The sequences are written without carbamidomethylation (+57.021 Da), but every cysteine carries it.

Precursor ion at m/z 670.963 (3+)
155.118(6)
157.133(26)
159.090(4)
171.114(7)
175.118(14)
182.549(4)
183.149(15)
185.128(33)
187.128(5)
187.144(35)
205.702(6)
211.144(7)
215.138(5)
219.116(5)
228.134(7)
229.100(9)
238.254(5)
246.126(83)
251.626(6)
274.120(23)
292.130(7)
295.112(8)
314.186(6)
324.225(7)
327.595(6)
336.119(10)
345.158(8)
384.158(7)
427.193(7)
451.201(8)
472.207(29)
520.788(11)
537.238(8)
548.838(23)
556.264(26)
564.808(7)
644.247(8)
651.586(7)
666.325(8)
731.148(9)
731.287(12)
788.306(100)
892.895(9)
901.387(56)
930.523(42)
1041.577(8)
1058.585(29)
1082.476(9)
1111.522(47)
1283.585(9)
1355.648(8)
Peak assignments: y1 (175.12), y3 (472.21), y5 (644.25), y6 (731.29), y7 (788.31), y8 (901.39), y8²⁺ (451.20), y10 (1111.52), y10²⁺ (556.26), y12 (1283.59), b2 (274.12), b3 (345.16), a2 (246.13), internal LA-CO (157.13), internal IG (171.11), internal PI-CO (183.15), internal LA (185.13), internal PI (211.14), internal AGY (292.13), internal PII (324.23), internal YGD (336.12)
Candidate sequences:
1. CLAGYYGDPIIGSGDHCR (99%)
Modifications: only the fixed ones
Theoretical neutral mass: 2009.8724 Da
Source protein: Laminin subunit beta-1 (LAMB1, P07942)
Residues: 898-915
Species: Homo sapiens
Measured neutral mass: 2009.867 Da
Order not shown by the fragments: C1-L2, G4-Y6, G7-D8, P9-I10, G14-D15, H16-C17

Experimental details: Source organism: Homo sapiens. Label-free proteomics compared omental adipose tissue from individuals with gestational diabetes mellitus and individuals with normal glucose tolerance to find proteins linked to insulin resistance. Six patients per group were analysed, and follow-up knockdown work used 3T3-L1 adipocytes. Recorded for this sample: material: omental adipose tissue; method: label-free, Q Exactive. Protease used: trypsin. Fragmented by HCD.